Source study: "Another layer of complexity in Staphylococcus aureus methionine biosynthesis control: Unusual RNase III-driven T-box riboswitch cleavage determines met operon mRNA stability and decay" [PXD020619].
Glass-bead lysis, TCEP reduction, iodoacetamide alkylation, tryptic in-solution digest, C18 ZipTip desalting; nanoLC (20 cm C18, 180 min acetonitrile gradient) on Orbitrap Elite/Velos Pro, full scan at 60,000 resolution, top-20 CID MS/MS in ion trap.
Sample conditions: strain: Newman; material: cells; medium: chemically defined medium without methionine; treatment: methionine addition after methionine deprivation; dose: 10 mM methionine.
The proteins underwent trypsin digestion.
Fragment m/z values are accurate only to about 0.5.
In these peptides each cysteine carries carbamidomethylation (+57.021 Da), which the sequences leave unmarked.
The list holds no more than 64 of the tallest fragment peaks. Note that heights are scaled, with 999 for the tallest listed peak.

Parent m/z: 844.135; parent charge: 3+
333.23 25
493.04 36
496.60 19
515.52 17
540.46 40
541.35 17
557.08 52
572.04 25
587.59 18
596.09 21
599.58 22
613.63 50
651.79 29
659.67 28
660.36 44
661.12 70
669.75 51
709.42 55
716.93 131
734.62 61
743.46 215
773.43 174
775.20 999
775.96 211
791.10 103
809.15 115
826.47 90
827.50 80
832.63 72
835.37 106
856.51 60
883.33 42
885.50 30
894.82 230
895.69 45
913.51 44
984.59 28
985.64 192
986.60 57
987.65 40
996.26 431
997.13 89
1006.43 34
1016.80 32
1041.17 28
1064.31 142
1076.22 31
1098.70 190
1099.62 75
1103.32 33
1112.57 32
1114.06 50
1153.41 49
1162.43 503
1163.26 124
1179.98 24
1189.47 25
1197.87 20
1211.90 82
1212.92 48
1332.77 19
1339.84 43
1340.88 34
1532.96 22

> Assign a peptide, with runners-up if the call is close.
AK(+8)PVK(+8)PEGCHAQLIELPFTATAK(+8) [0.99]

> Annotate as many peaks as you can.
540.46,b5
541.35,b5 iso1
660.36,b12++
716.93,b13++
743.46,y7
773.43,b14++
856.51,y8
894.82,b16++
985.64,y9
986.60,y9 iso1
996.26,y18++
1016.80,b18++
1064.31,y19++
1098.70,y10
1099.62,y10 iso1
1162.43,y21++
1211.90,y11
1212.92,y11 iso1
1339.84,y12
1340.88,y12 iso1

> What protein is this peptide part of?
Pyruvate flavodoxin ferredoxin oxidoreductase, alpha subunit (porA, A0A0H3K8F3), residues 98 to 120.